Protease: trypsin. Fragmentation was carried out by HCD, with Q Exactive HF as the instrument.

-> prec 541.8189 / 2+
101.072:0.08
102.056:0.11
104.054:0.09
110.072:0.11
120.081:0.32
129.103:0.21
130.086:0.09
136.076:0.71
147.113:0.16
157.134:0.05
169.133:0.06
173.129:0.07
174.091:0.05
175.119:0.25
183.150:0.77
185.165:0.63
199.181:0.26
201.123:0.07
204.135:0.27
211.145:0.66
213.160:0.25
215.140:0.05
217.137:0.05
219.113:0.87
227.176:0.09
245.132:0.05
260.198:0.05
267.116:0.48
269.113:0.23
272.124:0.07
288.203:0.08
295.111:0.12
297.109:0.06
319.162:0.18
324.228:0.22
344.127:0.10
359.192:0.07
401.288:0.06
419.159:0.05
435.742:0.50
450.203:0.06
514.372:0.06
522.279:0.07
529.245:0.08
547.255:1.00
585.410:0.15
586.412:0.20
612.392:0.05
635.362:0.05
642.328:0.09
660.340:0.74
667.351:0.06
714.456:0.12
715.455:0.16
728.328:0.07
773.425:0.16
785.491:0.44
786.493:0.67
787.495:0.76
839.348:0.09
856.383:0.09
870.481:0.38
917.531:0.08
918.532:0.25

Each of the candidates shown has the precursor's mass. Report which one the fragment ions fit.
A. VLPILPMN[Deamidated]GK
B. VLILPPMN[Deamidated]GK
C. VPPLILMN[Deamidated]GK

Candidate A. b and y ions matched to peaks: 10 for A, 8 for B and 4 for C.

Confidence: near certain
Interpreted peaks: 147.11 (y1); 204.14 (y2); 319.16 (y3); 450.20 (y4); 547.26 (y5); 660.34 (y6); 773.43 (y7); 870.48 (y8); 435.74 (y8++); 213.16 (b2); 129.10 (y1-H2O); 130.09 (y1-NH3); 185.17 (a2); 324.23 (internal LPI); 344.13 (internal PMN[Deamidated]); 667.35 (internal PILPMN[Deamidated]); 104.05 (imm M)